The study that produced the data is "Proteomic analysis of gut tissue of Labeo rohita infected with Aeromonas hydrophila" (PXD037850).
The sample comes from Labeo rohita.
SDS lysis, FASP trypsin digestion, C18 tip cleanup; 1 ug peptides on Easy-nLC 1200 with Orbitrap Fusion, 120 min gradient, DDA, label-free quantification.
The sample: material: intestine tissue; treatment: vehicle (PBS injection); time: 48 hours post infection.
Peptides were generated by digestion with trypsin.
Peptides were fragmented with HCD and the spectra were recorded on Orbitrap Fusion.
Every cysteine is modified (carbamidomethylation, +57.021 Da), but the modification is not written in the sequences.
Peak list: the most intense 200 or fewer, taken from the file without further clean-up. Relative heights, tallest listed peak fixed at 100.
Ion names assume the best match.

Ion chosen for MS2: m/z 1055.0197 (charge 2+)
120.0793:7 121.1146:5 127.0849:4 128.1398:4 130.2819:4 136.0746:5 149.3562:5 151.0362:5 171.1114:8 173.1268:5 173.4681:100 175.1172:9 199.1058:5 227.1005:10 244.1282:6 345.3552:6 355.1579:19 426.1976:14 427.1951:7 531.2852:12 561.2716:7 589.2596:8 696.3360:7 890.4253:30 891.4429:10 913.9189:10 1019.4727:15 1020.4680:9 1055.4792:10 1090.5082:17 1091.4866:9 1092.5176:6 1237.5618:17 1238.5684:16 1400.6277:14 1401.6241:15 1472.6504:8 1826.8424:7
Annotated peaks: 890.4253 [y8], 355.1579 [int. PEQ], 1237.5618 [y11], 1090.5082 [y10], 1238.5684 [y11 isotope], 1019.4727 [y9], 1401.6241 [y12 isotope], 1400.6277 [y12], 426.1976 [int. PEQA], 531.2852 [y5], 1020.4680 [y9 isotope], 175.1172 [y1], 171.1114 [b2], 589.2596 [int. PEQAY], 120.0793 [immonium F], 136.0746 [immonium Y]
Best candidate: VAIPEQAYFAEPFDGALDR
Assignment confidence: 90%
PTMs: none
Elemental formula: C97H141N23O30
Mass error: +1.6 ppm
Matched intensity: 47%
Precursor neutral mass: 2108.025 Da
Residues whose order the peaks leave open: V1-A2, I3-A7, P12-D14, G15-D18